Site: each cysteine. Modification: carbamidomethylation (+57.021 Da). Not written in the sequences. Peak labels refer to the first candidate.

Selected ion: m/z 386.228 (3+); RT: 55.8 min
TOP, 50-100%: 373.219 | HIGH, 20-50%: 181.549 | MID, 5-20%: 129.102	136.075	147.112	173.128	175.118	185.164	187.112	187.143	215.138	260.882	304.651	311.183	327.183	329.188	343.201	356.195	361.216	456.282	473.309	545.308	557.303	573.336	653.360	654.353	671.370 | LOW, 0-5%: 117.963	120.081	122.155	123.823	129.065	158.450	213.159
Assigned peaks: 175.12: y1 +R; 373.22: y3 +PT; 187.11: y3^2; 573.34: y5 +SL; 343.20: b3 +KVD; 456.28: b4 +L; 671.37: b6 +QS; 356.20: y3-NH3; 653.36: b6-H2O; 654.35: b6-NH3; 327.18: b6-H2O^2
Assignment: KVDLQSLPTR
Posterior probability: 0.99
Mods: none | Monoisotopic mass: 1155.6612 Da | Backbone bonds with an ion: 6 of 9 | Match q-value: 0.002 | Order taken from the database: K1-D3, P8-T9

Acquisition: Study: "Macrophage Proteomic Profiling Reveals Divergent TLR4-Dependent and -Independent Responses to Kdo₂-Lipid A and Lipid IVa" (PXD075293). The biological source of the sample is Mus musculus. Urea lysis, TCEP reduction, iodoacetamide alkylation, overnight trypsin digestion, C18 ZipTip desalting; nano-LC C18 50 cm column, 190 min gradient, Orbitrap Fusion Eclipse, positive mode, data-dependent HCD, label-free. Recorded for this sample: strain: immortalized bone-marrow-derived macrophages (iBMDM); material: cells; genotype: AOAH knockout; treatment: Pam3CSK4 priming then transfected Kdo2-lipid A (double stimulation); time: 6 h priming then 24 h transfection. Digestion enzyme: trypsin. Dissociation method: HCD.